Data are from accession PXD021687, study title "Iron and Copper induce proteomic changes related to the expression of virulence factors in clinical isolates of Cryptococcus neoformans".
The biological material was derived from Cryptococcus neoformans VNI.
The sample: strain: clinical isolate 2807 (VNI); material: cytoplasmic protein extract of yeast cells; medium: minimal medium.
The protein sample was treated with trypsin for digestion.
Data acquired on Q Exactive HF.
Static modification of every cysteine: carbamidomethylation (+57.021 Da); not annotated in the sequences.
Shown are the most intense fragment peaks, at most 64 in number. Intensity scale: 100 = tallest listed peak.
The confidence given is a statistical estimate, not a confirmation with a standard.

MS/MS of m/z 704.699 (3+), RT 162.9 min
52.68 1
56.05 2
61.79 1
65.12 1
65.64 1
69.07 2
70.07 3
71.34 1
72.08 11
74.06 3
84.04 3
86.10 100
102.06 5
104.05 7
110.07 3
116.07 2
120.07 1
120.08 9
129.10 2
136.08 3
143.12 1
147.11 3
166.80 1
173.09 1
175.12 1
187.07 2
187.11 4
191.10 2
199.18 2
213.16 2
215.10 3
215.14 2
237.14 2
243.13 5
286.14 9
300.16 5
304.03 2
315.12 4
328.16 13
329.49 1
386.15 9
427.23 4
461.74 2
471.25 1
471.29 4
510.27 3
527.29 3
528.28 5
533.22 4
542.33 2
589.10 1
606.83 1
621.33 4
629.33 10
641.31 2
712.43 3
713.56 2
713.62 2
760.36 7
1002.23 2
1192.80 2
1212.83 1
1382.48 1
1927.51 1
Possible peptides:
1. VIHDNFTIIEGLMTTVHAT [very strong, 99%]
Theoretical neutral mass: 2111.0721 Da
Backbone bonds with an ion: 9 of 18
From protein: Glyceraldehyde-3-phosphate dehydrogenase (CNAG_06699, J9VRH1)
Protein positions: 162-180
Taxon: Cryptococcus neoformans
Measured neutral mass: 2111.075 Da
Specificity: one end was not made by the enzyme
Order taken from the database: V1-I2, H3-I9, E10-L12
Peak identities: 120.07 [y1]; 191.10 [y2]; 328.16 [y3]; 427.23 [y4]; 528.28 [y5]; 629.33 [y6]; 760.36 [y7]; 213.16 [b2]; 527.29 [b9(2+)]; 102.06 [y1-H2O]; 173.09 [y2-H2O]; 510.27 [y5-H2O]; 461.74 [b8-H2O(2+)]; 187.07 [internal EG]; 215.14 [internal TI]; 237.14 [internal VH]; 243.13 [internal IE]; 300.16 [internal IEG]; 72.08 [V immonium]; 74.06 [T immonium]; 84.04 [E-H2O immonium]; 86.10 [L/I immonium]; 104.05 [M immonium]; 110.07 [H immonium]; 120.08 [F immonium]